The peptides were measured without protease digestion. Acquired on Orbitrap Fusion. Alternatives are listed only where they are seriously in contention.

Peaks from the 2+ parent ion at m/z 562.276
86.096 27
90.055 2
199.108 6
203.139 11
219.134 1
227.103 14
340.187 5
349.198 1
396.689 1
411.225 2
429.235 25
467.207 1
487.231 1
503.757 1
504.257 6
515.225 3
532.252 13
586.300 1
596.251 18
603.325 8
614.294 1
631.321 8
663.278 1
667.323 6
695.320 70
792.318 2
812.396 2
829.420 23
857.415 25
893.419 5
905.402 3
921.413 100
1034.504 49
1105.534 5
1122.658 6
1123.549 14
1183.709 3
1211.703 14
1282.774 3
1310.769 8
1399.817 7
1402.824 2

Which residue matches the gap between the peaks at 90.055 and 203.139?
Observed difference: 113.084. Matching residue: leucine or isoleucine (L/I). Residue mass: 113.084.

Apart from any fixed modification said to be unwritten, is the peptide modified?
Yes. Present: oxidation on M2.

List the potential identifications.
1. RM(ox)YEVPELA	0.99

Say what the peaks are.
90.06: y1 | 203.14: y2 | 429.24: y4 | 467.21: b3 | 596.25: b4 | 695.32: b5 | 396.69: b6(2+) | 921.41: b7 | 1034.50: b8 | 411.23: y4-H2O | 532.25: b4-CH4SO | 631.32: b5-CH4SO | 857.42: b7-CH4SO | 667.32: a5 | 893.42: a7 | 1123.55: precursor | 199.11: int PE-CO | 227.10: int PE | 340.19: int PEL | 86.10: imm L/I

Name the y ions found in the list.
y1, y2 and y4.

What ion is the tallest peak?
The peak at m/z 921.413 comes from b7, that is, the first 7 residues (RMYEVPE), charge 1+.